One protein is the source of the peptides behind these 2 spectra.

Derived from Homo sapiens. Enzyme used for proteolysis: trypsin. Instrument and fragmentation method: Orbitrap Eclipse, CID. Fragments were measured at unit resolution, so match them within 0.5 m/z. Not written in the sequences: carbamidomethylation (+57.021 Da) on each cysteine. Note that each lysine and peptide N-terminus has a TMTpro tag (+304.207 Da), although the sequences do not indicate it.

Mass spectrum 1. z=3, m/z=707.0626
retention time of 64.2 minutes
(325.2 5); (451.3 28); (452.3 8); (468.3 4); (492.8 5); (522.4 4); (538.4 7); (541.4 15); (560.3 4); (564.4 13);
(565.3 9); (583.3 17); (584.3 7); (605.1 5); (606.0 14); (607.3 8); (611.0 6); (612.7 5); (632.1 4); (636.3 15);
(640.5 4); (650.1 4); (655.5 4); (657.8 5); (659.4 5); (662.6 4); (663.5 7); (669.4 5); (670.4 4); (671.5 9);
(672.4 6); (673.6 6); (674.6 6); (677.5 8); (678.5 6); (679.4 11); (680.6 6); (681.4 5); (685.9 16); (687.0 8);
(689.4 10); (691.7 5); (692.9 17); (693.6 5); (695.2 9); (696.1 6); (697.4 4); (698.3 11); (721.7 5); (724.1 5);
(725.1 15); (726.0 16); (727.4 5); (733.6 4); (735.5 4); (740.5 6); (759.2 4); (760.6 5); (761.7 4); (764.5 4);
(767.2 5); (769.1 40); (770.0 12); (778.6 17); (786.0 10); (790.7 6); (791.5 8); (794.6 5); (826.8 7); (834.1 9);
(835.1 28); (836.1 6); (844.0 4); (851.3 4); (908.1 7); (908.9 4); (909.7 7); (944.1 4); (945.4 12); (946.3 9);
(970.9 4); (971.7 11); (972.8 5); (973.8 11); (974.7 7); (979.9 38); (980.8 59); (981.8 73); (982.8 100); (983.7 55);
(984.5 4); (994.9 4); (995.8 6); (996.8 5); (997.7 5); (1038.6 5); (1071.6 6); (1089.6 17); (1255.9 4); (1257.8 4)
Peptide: YDNLRDEMTIIK (99%)
Peak annotations: 451.3 = y1 | 452.3 = y1 isotope | 468.3 = b1 | 541.4 = b6++ | 564.4 = y2 | 583.3 = b2 | 584.3 = b2 isotope | 606.0 = b7++ | 655.5 = y8++ | 671.5 = b8++ | 677.5 = y3 | 679.4 = b3-H2O | 680.6 = b3-H2O isotope | 697.4 = b3 | 769.1 = y10++ | 778.6 = y4 or b10++ | 835.1 = b11++ | 909.7 = y5 | 1038.6 = y6

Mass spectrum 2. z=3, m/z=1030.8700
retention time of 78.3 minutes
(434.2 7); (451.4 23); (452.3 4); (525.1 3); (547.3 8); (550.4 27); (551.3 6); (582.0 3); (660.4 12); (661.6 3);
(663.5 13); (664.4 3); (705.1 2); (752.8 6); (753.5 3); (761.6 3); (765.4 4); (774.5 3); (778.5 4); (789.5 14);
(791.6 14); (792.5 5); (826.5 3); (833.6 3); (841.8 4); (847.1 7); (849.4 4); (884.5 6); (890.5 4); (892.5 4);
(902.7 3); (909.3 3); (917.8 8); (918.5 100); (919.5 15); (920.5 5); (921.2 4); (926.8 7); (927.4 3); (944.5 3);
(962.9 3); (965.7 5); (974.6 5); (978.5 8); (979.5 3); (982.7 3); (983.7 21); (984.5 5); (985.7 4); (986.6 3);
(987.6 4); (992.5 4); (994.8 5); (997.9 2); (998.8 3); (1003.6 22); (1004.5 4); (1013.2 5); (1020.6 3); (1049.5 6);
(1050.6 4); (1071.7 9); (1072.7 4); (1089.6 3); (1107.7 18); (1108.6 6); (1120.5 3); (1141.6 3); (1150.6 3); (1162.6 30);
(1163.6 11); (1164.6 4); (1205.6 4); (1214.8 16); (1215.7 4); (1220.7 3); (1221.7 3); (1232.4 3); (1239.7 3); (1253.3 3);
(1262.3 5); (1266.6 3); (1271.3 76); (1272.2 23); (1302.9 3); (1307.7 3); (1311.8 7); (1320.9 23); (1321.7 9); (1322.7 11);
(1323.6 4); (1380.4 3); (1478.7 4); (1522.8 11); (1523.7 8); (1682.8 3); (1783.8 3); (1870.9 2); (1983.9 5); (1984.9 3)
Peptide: TQEDAEAICSLCTSLSTQQIVK (99%)
Peak annotations: 451.4 = y1 | 452.3 = y1 isotope | 550.4 = y2 | 551.3 = y2 isotope | 663.5 = y3 | 664.4 = y3 isotope | 774.5 = y4-NH3 | 778.5 = b4 | 791.6 = y4 | 792.5 = y4 isotope | 849.4 = b5 | 892.5 = b13++ | 978.5 = b6 | 979.5 = b6 isotope | 983.7 = b15-H2O++ | 992.5 = b15++ | 1003.6 = y6-NH3 | 1004.5 = y6-NH3 isotope | 1049.5 = b7 | 1050.6 = b7 isotope | 1107.7 = y7 | 1108.6 = y7 isotope | 1141.6 = b18-H2O++ | 1150.6 = b18++ | 1162.6 = b8 | 1163.6 = b8 isotope | 1214.8 = y19++ or b19++ | 1271.3 = b20++ | 1307.7 = y9 | 1320.9 = b21++ | 1322.7 = b9 | 1323.6 = b9 isotope | 1522.8 = b11 | 1523.7 = b11 isotope | 1682.8 = b12 | 1783.8 = b13 | 1870.9 = b14 | 1983.9 = b15 | 1984.9 = b15 isotope

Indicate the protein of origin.
Unconventional myosin-Vb (MYO5B, Q9ULV0).